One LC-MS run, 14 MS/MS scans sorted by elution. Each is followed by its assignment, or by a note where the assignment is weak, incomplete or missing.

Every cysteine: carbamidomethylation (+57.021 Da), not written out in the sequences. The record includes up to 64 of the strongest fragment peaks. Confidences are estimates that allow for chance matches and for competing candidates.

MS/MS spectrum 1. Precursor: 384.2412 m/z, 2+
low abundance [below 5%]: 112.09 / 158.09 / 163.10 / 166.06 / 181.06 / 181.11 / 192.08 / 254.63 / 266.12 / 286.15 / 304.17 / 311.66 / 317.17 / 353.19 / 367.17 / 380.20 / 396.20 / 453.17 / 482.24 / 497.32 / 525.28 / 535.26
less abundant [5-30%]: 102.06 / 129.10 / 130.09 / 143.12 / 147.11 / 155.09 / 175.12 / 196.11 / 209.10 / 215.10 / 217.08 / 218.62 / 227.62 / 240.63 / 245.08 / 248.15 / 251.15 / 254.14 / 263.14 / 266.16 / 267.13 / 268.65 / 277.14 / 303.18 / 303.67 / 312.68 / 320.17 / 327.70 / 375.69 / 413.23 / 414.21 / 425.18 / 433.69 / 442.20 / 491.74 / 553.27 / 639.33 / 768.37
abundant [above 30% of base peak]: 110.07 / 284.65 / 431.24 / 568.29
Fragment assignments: none made
Match: unidentified
Part of the spectrum fits: HKSEAVDEAHQQR, 4+, precursor 384.44. Ions: y1 175.12, b2 266.16, y2 303.18, b3 353.19, y3 431.24, b4 482.24, b5 553.27, y4 568.29, y5 639.33, y6 768.37

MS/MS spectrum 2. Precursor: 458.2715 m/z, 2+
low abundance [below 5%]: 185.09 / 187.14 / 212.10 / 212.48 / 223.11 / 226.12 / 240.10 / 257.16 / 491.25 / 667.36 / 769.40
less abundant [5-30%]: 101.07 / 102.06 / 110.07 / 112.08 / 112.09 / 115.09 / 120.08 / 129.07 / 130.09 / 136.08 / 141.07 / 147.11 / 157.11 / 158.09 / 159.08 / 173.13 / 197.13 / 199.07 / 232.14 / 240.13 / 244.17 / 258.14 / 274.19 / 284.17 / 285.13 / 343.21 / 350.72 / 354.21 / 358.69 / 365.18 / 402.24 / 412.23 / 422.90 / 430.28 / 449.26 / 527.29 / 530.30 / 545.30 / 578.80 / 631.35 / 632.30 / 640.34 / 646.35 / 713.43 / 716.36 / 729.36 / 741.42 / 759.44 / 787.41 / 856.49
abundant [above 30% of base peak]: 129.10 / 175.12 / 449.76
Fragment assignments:
- 112.09: Imm-R-NH3
- 157.11: y1-H2O
- 158.09: y1-NH3
- 175.12: y1
- 257.16: y2-NH3
- 274.19: y2
- 354.21: y3-NH3
- 449.76: precursor-NH3²⁺
- 527.29: b5-H2O
- 545.30: b5
- 646.35: y6
- 713.43: a7
- 741.42: b7
- 759.44: y7
Match: RLSTSPVR, strong, 90%
Formula: C38H70N14O12; Theoretical neutral mass: 914.5298 Da
Another precursor seems to contribute: KFLDAGHK, 2+, precursor 458.26. Ions: y1 147.11, y4 412.23, y6 640.34, b7 769.40, y7 787.41

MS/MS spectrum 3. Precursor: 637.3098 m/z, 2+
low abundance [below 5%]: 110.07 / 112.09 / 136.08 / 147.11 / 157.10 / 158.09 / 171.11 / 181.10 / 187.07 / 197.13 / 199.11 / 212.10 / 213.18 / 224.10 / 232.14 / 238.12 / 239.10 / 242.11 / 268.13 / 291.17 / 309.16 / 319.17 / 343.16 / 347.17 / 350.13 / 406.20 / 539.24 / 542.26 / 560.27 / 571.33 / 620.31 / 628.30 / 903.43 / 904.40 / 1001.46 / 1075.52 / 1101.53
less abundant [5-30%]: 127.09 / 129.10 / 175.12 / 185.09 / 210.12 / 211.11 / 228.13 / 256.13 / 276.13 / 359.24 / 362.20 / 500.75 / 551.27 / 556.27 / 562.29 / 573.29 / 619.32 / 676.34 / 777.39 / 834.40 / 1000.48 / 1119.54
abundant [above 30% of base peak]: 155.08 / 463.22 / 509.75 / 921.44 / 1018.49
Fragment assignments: none made
Match: unassigned

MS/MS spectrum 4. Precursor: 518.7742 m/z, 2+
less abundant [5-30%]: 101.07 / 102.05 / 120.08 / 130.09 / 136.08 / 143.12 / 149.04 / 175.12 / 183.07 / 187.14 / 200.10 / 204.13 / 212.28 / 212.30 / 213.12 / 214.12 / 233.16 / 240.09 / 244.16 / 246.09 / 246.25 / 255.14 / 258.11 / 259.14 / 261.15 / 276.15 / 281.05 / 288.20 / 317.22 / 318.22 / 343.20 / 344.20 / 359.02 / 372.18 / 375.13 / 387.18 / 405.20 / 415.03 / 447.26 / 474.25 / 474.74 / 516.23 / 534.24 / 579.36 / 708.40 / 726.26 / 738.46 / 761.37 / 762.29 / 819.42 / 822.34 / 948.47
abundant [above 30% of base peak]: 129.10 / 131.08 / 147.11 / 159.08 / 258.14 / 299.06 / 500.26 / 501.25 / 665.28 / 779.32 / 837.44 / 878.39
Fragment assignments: none made
Match: unassigned
Part of the spectrum fits: SAVNMEEEK, 2+, precursor 518.73. Ions: y1 147.11, b2 159.08, b3 258.14, y2 276.15, b4 372.18, y3 405.20, y4 534.24, y5 665.28, y6 779.32, y7 878.39

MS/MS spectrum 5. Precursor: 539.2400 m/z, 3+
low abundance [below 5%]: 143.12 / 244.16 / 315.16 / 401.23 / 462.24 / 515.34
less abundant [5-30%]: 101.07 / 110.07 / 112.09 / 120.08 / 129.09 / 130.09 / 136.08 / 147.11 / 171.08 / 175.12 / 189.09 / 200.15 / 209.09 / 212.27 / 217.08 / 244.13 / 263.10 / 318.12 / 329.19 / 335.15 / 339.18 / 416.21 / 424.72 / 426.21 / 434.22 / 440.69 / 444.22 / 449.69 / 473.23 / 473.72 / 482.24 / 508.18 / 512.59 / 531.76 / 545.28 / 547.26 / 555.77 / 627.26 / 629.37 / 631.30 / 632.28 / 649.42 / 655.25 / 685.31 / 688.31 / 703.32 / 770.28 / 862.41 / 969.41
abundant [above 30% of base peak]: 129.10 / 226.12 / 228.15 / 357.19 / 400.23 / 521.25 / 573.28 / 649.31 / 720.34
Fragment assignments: none made
Match: no peptide assigned

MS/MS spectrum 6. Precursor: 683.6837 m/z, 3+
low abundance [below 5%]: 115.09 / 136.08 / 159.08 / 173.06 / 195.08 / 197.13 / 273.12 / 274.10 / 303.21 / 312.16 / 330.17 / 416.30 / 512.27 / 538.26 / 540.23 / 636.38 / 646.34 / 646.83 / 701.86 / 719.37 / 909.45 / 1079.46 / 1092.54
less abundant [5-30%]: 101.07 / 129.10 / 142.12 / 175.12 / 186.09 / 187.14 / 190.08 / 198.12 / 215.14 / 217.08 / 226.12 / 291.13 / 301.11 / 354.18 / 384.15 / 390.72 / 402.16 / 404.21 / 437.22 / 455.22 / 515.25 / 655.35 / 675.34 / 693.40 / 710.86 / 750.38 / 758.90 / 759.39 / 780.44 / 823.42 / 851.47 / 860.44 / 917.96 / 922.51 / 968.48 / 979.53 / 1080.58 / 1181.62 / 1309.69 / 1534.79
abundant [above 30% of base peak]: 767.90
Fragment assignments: none made
Match: unassigned

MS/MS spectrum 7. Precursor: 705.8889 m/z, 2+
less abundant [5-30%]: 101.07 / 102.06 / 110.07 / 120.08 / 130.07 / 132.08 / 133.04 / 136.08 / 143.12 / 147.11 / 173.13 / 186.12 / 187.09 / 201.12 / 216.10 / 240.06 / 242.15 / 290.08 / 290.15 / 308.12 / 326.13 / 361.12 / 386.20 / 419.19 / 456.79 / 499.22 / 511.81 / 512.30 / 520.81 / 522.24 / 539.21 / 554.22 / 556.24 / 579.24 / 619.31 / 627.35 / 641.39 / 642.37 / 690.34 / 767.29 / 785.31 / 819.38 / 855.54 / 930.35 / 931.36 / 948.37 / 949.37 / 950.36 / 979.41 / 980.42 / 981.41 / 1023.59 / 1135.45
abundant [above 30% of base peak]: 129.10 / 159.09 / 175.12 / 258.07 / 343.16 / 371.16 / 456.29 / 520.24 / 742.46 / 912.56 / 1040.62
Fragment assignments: none made
Match: unidentified
Part of the spectrum fits: ASEEHSGSYWCEAVTEDR, 3+, precursor 704.96. Ions: y1 175.12, y2 290.15, y3 419.19, y4 520.24, b5 554.22, y5 619.31, y6 690.34, b8 785.31, y7 819.38, b9 948.37, y8 979.41

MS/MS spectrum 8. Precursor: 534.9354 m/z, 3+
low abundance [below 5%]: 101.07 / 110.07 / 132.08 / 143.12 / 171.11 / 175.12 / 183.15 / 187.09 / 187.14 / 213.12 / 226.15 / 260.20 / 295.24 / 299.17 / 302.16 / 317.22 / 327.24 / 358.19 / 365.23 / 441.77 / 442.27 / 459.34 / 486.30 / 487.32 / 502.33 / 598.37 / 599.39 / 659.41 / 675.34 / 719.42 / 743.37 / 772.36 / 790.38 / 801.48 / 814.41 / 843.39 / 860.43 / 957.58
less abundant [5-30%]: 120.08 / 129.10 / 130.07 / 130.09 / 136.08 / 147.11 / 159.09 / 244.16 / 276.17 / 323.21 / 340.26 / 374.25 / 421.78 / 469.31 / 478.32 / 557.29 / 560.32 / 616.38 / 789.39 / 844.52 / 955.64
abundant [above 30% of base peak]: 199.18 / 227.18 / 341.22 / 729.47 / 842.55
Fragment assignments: none made
Match: not identified
Part of the spectrum fits: ILLLFKPPK, 2+, precursor 534.86. Ions: y1 147.11, b2 227.18, y2 244.16, b3 340.26, y3 341.22, y4 469.31, y5 616.38, y6 729.47, y7 842.55, y8 955.64

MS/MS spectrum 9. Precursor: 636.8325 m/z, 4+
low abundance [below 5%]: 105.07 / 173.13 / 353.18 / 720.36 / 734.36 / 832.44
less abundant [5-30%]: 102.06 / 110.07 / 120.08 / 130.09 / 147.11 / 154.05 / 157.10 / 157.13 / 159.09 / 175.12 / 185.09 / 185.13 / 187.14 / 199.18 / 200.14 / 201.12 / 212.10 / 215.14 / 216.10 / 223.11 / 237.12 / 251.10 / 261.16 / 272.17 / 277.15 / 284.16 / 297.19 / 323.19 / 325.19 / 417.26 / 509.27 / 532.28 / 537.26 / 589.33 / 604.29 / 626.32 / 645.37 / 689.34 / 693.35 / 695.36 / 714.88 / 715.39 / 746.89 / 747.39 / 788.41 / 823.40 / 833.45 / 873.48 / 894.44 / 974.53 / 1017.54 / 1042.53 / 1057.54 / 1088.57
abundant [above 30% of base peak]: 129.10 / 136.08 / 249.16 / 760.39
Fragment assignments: none made
Match: no reliable match

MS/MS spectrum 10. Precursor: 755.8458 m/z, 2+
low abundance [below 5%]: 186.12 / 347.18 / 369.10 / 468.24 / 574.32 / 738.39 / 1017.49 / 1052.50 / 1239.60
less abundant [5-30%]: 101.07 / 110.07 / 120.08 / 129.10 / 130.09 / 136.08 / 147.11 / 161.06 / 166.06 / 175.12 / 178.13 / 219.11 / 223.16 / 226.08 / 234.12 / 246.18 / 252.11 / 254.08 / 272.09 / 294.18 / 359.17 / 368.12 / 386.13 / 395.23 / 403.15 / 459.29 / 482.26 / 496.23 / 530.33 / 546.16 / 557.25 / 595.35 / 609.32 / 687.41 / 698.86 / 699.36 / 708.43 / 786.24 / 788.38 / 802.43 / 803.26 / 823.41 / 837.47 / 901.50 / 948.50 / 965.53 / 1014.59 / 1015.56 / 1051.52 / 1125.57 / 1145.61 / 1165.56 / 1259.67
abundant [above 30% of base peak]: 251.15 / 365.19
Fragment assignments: none made
Match: none found
Part of the spectrum fits: LHNMIVDLDNVVK, 2+, precursor 755.41. Ions: y1 147.11, y2 246.18, b2 251.15, b3 365.19, y4 459.29, b4 496.23, y5 574.32, b5 609.32, y7 802.43, b7 823.41, y8 901.50, b10 1165.56, y11 1259.67

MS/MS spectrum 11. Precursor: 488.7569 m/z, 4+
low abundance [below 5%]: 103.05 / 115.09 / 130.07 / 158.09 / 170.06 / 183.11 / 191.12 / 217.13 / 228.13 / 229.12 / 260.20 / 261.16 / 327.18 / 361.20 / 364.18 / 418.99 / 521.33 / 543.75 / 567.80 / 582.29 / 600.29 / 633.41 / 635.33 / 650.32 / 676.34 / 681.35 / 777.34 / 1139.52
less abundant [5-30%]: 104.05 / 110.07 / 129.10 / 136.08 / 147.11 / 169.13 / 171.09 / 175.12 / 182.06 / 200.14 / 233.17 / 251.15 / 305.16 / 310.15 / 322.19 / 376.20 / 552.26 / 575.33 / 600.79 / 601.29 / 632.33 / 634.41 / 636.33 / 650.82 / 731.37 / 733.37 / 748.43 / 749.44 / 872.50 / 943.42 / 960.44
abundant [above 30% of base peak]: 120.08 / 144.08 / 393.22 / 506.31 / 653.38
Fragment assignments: none made
Match: no peptide assigned

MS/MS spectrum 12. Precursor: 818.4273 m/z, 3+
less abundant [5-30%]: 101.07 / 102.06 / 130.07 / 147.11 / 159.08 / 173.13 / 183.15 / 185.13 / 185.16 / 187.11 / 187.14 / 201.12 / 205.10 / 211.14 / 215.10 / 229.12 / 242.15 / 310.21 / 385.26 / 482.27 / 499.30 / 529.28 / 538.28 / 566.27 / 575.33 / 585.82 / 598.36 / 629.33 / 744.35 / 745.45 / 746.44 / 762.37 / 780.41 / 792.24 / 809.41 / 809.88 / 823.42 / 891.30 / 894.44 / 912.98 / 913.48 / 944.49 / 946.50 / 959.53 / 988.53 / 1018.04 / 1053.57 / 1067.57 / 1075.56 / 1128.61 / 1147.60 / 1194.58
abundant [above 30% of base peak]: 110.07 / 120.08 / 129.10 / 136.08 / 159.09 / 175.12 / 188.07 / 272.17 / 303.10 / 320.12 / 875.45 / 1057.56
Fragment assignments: none made
Match: not identified

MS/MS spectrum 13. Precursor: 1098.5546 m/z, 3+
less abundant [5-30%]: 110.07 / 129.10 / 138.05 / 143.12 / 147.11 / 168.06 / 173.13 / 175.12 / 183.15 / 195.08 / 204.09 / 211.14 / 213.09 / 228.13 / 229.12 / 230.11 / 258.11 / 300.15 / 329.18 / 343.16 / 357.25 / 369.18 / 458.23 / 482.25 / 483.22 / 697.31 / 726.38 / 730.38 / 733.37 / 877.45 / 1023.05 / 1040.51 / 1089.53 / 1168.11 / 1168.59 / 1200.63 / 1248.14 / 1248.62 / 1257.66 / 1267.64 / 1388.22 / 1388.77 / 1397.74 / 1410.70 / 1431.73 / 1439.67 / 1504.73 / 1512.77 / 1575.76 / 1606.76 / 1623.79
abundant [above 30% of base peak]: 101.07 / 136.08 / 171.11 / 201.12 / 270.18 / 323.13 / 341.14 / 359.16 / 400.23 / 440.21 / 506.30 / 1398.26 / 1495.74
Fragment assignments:
- 101.07: Imm-Q
- 110.07: Imm-H
- 129.10: y1-H2O
- 136.08: Imm-Y
- 147.11: y1
- 213.09: b2-H2O
- 228.13: internal GGL
- 270.18: internal GLV
- 329.18: internal TQV
- 341.14: b3-H2O
- 359.16: b3
- 440.21: b4-H2O
- 458.23: b4
- 506.30: y4
- 697.31: b6-H2O
- 730.38: y6
- 877.45: y7
- 1040.51: y8
- 1168.11: y21²⁺
- 1267.64: y11
- 1495.74: y13
- 1606.76: y14-NH3
- 1623.79: y14
Match: ETQVQELMGLVETLVQNNGGLYFSHPVYK, strong, 90%
Formula: C148H229N37O46S; Theoretical neutral mass: 3292.6438 Da

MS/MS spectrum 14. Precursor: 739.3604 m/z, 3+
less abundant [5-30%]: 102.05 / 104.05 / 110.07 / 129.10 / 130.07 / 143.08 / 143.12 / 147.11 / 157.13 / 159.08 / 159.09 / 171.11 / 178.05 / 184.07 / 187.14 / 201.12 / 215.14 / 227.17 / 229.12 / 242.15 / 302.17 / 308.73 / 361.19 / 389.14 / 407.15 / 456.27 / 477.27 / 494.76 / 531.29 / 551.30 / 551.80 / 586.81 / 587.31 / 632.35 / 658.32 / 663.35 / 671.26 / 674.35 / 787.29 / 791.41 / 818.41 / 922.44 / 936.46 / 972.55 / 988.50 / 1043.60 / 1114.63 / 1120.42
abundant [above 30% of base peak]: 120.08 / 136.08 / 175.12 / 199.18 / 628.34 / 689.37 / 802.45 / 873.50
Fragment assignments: none made
Match: unassigned

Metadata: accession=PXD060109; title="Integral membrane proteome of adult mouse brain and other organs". The sample comes from Mus musculus. Recorded for this sample: genotype: wild type; material: spleen; extract: integral membrane fraction (carbonate-extracted); time: adult. Enzyme used for proteolysis: trypsin.